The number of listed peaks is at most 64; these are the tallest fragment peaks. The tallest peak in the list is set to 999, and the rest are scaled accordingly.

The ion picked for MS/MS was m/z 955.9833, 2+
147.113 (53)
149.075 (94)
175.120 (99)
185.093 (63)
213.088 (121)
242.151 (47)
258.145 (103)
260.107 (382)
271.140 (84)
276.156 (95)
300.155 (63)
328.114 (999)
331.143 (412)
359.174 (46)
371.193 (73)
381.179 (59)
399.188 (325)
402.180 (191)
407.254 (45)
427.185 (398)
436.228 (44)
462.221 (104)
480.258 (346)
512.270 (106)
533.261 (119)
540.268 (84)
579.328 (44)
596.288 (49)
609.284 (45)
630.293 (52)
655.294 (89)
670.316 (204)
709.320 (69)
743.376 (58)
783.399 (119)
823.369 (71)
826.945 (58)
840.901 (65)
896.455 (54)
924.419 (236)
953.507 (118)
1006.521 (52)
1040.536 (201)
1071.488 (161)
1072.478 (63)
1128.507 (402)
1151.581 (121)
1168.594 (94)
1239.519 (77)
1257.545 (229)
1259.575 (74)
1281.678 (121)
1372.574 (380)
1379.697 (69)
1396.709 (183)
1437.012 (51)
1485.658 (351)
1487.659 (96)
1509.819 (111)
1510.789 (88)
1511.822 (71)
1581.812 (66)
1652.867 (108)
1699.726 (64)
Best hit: MQAALDLQSGILHAADEK (probable, 90%)
Elemental formula: C81H135N23O28S; Precursor mass error: -2.5 ppm; Intensity explained: 33%; Cleavages seen: 14 of 17; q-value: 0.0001; Observed mass: 1909.952 Da; Order taken from the database: M1-Q2, G10-I11, A15-D16
Fragment annotation:
147.113: y1
258.145: y2-18
260.107: b2
271.140: QAA internal
276.156: y2
300.155: ALD internal
331.143: b3
371.193: AALD internal
402.180: b4
462.221: y4
533.261: y5
630.293: b6
670.316: y6
743.376: b7
783.399: y7
953.507: y9
1040.536: y10
1151.581: y11-17
1168.594: y11
1281.678: y12
1379.697: y13-17
1396.709: y13

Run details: The peptides result from digestion with trypsin. Tandem mass spectra were obtained by HCD.